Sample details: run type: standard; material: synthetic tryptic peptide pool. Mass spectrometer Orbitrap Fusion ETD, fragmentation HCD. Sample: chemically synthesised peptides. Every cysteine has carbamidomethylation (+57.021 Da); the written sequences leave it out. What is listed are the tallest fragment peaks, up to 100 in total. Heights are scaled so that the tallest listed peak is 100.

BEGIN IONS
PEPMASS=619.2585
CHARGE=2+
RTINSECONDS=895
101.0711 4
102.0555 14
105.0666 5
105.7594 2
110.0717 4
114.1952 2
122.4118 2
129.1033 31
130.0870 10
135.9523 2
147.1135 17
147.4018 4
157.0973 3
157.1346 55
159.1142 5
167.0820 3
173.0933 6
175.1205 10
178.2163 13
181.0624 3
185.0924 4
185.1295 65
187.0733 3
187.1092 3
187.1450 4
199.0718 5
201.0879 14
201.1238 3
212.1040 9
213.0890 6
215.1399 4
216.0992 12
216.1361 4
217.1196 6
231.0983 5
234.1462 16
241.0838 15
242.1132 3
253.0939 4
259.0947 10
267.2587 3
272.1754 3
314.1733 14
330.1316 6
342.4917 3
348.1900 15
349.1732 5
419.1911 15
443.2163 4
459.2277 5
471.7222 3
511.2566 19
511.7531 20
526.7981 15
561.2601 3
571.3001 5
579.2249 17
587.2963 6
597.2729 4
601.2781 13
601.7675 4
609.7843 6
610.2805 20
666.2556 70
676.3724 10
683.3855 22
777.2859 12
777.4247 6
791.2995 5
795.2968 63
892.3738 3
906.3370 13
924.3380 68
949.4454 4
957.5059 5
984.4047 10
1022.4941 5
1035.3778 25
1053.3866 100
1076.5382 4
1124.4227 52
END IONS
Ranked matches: {"LAEEESCRED": 0.99}
Mods: only the fixed ones
Formula: C47H76N14O23S
Calculated monoisotopic mass: 1236.4928 Da
Mass error: +7.8 ppm
Share of listed intensity explained: 60%
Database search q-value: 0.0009
Measured neutral mass: 1236.502 Da
Cleavage: one end was not made by the enzyme
Order taken from the database: R8-D10
Interpreted peaks:
* 1053.39 = y8
* 666.26 = y5
* 924.34 = y7
* 185.13 = b2
* 795.30 = y6
* 157.13 = a2
* 1124.42 = y9
* 1035.38 = y8-18
* 579.22 = y4
* 241.08 = int. EE-18
* 419.19 = y3
* 314.17 = b3
* 201.09 = int. AE
* 102.06 = E immonium
* 906.34 = y7-18
* 777.29 = y6-18
* 259.09 = int. EE
* 330.13 = int. AEE
* 173.09 = int. AE-28
* 231.10 = int. EE-28
* 443.22 = b4